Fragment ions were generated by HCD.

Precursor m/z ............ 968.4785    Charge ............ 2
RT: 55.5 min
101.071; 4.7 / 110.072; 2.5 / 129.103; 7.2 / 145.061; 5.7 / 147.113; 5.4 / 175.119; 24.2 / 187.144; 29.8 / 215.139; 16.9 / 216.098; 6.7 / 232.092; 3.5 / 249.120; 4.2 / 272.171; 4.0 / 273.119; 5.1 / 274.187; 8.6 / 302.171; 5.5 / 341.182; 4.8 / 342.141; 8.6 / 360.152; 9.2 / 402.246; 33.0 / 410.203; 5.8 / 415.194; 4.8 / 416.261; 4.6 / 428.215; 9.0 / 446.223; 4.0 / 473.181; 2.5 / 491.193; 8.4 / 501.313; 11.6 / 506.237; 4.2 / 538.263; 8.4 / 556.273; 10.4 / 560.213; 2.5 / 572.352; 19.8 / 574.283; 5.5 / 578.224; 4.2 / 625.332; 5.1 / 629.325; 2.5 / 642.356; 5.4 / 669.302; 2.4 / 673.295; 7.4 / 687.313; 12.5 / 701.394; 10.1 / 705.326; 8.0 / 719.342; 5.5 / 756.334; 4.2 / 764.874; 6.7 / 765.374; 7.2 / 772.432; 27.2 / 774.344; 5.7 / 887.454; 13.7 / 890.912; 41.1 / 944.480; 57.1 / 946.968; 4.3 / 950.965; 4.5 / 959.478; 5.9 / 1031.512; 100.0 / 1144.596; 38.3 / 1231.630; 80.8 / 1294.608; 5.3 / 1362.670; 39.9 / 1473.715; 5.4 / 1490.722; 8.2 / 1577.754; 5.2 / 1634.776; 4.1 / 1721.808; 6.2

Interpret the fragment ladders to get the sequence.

At charge 2+, a precursor m/z of 968.4785 gives a neutral mass of 1934.942 Da.

y series (read from the C-terminus; start 19.018, water plus a proton):
y1 175.119: +156.101 = R
y2 274.187: +99.068 = V
y3 402.246: +128.059 = Q
y4 501.313: +99.067 = V
y5 572.352: +71.039 = A
y6 701.394: +129.042 = E
y7 772.432: +71.038 = A
y8 887.454: +115.022 = D
y9 944.480: +57.026 = G
y10 1031.512: +87.032 = S
y11 1144.596: +113.084 = L/I
y12 1231.630: +87.034 = S
y13 1362.670: +131.040 = M
y14 1490.722: +128.052 = Q
y15 1577.754: +87.032 = S
y16 1634.776: +57.022 = G
y17 1721.808: +87.032 = S
Intact peptide (MH+) less the final y ion: 214.14 = a gap that could be L/I + T

b ladder, read from the N-terminal end, beginning with a proton (1.007):
b2 215.139: +214.132 = a gap that could be L/I + T
b3 302.171: +87.032 = S
b5 446.223: +144.052 = a gap that could be G + S
b6 574.283: +128.060 = Q
b7 705.326: +131.043 = M

These singly charged ions give only part of the sequence: (214.132 Da)SGSQMSLSGDAEAVQVR. I and L are not distinguished.

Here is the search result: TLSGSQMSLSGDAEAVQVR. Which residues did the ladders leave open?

214.132: TL, 214.132 by calculation
Total: 1934.937 Da calculated, 1934.942 Da from the precursor.

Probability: 99%
Marked peaks: 175.119 y1+; 274.187 y2+; 402.246 y3+; 501.313 y4+; 572.352 y5+; 701.394 y6+; 772.432 y7+; 887.454 y8+; 944.480 y9+; 1031.512 y10+; 1144.596 y11+; 1231.630 y12+; 1362.670 y13+; 1490.722 y14+; 1577.754 y15+; 1634.776 y16+; 1721.808 y17+; 215.139 b2+; 302.171 b3+; 446.223 b5+; 574.283 b6+; 705.326 b7+; 341.182 b4-H2O+; 428.215 b5-H2O+; 556.273 b6-H2O+; 687.313 b7-H2O+; 774.344 b8-H2O+; 187.144 a2+; 959.478 precursor-H2O++; 145.061 int(SG); 216.098 int(SQ); 232.092 int(SGS); 273.119 int(GSQ); 360.152 int(SGSQ); 101.071 Imm-Q